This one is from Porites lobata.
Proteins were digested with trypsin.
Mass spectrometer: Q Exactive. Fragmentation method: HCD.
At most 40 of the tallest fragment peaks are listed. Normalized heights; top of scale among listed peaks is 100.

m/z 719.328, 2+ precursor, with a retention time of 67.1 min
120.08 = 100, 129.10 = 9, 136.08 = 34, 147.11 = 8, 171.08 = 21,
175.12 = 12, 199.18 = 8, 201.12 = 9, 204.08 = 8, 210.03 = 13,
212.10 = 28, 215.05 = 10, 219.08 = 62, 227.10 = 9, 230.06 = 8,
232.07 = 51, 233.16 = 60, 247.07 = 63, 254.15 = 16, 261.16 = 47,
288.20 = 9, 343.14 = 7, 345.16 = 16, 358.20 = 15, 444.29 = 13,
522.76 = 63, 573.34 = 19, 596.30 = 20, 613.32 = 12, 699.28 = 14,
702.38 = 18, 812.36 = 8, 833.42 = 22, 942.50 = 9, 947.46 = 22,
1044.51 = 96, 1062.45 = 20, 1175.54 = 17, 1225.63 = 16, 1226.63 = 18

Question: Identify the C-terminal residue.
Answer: Arginine, symbol R.

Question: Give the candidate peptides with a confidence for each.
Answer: DMFPNMEEGVIR - 0.99

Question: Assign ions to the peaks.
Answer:
immonium F 120.08
y9 1044.51
b2 247.07
y9++ 522.76
a2 219.08
internal PN 212.10
y8 947.46
y7 833.42
y10++ 596.30
y5 573.34
y6 702.38
y4 444.29
y1 175.12
y2 288.20
internal PNM 343.14

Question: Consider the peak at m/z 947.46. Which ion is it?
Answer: The peak at m/z 947.46 comes from y8, that is, the last 8 residues (NMEEGVIR), charge 1+.

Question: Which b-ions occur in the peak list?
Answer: b2.

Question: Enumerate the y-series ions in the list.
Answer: y1, y2, y4, y5, y6, y7, y8, y9 and y10.